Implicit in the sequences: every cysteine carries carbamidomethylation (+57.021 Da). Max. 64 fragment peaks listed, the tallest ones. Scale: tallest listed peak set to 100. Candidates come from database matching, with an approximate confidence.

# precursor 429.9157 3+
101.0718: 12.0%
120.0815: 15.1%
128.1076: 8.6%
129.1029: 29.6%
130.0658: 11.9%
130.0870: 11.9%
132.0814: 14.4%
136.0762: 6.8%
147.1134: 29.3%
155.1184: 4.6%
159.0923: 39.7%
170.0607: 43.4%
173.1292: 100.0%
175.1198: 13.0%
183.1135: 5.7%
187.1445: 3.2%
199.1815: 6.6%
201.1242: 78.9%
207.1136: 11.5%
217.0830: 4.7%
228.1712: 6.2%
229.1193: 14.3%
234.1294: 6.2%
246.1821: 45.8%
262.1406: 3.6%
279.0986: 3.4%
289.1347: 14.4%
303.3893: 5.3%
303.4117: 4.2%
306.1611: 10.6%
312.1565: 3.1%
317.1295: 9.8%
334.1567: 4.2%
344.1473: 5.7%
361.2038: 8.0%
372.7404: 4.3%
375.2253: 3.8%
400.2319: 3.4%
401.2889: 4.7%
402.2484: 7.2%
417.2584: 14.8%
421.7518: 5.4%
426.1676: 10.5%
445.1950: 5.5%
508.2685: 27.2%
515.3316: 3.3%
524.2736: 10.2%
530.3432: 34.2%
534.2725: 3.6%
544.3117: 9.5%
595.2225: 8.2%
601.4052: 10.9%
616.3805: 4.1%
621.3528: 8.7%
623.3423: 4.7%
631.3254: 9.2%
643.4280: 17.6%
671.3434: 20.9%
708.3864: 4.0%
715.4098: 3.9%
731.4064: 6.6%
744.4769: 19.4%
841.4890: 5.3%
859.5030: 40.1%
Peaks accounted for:
129.1029	y1-H2O
130.0870	y1-NH3
147.1134	y1
173.1292	a2
183.1135	b2-H2O
201.1242	b2
217.0830	int DT
229.1193	int DI
344.1473	int DID
372.7404	y6(2+)
400.2319	y3-NH3
417.2584	y3
445.1950	int DIDT
530.3432	y4
544.3117	y9(2+)
643.4280	y5
744.4769	y6
841.4890	y7-H2O
859.5030	y7
Proposed sequence: TVDIDTLINRK
Chance of being right: 0.99
Mods: none; Formula: C55H98N16O19; Theoretical neutral mass: 1286.7194 Da; Precursor mass error: +4.5 ppm; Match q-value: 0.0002; Observed mass: 1286.725 Da; Stretches of unproven order: T1-V2, D3-I4, N9-R10

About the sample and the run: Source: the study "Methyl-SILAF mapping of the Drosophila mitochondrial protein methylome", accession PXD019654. The sample was prepared from Drosophila melanogaster. Digest: trypsin. For these spectra the fragmentation method was HCD.